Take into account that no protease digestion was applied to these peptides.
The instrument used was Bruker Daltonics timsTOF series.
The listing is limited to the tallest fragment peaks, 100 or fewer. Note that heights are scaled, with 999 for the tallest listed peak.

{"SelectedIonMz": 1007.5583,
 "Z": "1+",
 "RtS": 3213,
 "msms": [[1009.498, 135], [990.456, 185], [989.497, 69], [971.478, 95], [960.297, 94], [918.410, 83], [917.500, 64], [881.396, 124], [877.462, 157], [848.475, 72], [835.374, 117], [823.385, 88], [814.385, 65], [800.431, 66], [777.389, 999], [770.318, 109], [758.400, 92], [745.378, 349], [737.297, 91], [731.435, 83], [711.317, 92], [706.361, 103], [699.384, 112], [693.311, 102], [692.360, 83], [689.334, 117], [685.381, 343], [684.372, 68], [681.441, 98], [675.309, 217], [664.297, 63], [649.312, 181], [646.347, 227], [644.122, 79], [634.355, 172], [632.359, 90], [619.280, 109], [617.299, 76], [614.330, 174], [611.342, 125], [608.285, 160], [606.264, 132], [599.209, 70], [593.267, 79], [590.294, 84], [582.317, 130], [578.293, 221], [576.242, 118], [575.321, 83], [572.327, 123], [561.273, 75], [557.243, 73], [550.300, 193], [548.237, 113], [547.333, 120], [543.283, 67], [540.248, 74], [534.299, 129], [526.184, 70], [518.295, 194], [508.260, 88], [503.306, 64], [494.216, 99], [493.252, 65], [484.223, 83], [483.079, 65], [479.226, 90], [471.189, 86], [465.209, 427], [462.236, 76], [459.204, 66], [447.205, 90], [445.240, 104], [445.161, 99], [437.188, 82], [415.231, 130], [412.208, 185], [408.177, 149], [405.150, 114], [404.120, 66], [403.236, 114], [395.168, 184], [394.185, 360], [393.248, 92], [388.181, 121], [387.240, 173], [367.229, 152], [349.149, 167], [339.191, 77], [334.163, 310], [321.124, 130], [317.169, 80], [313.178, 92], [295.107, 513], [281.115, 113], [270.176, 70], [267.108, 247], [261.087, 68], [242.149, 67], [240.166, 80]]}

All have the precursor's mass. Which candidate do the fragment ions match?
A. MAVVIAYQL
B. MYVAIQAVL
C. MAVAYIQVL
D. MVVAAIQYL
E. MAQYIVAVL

Answer: B, MYVAIQAVL.

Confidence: confident, 99%
Assignments:
* 267.11 = a2
* 295.11 = b2
* 313.18 = int. AIQ
* 394.19 = b3
* 447.21 = b4-H2O
* 465.21 = b4
* 550.30 = a5
* 578.29 = b5
* 689.33 = b6-NH3
* 706.36 = b6
* 777.39 = b7